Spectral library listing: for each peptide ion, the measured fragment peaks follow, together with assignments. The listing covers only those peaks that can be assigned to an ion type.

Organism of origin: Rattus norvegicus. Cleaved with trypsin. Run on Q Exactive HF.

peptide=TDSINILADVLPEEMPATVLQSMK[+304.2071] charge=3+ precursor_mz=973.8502
169.097|9% internal PA
199.108|5% internal PE-CO
227.103|15% internal PE
228.134|8% internal IN
242.150|7% internal LQ
252.135|29% internal PAT-H2O
270.145|14% internal PAT
286.104|8% b3-H2O
304.114|7% b3
305.214|8% tag ion
315.166|5% internal SIN
341.218|12% internal INI
356.145|45% internal PEE
369.215|13% internal PATV
399.186|8% b4-H2O
399.224|6% internal LADV
451.320|71% y1
482.299|9% internal PATVL
487.185|24% internal PEEM
514.211|5% b5-NH3
531.241|13% b5
582.360|51% y2
610.359|6% internal PATVLQ
616.331|6% a6
626.315|7% b6-H2O
627.299|8% b6-NH3
644.325|27% b6
655.275|6% internal PEEMPA
669.392|100% y3
740.389|8% b7-NH3
757.411|13% b7
779.441|6% y4-H2O
780.426|26% y4-NH3
797.451|64% y4
828.447|8% b8
910.535|70% y5
943.473|15% b9
1009.604|17% y6
1024.527|14% b10-H2O
1042.542|23% b10
1110.654|12% y7
1137.613|7% b11-H2O
1155.627|13% b11
1260.728|7% y9-H2O
1261.727|9% y9-H2O+i
1278.742|55% y9
1409.783|7% y10
How sure: very strong, 99%